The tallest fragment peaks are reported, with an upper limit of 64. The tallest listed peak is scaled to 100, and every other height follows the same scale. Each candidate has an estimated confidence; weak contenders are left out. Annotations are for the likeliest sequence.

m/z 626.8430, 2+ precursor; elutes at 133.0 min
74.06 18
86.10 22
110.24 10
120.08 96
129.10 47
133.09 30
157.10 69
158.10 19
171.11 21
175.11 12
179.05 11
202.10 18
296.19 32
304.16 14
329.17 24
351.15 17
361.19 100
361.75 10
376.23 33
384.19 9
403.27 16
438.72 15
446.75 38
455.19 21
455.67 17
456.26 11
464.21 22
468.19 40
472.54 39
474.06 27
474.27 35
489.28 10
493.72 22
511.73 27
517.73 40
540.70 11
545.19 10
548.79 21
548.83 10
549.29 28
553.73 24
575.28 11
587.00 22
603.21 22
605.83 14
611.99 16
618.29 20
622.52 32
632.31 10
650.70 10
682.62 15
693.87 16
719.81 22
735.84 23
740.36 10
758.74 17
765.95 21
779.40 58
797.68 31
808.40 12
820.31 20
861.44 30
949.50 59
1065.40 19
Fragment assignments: none made
Candidate: unknown

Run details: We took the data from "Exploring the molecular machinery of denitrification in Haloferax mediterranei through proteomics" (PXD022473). Sample species: Haloferax mediterranei ATCC 33500. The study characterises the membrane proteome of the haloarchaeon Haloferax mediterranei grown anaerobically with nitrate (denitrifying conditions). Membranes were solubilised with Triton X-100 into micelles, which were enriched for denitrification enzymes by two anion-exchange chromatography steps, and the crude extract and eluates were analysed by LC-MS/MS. Enzyme used for proteolysis: trypsin. Fragmentation = CID.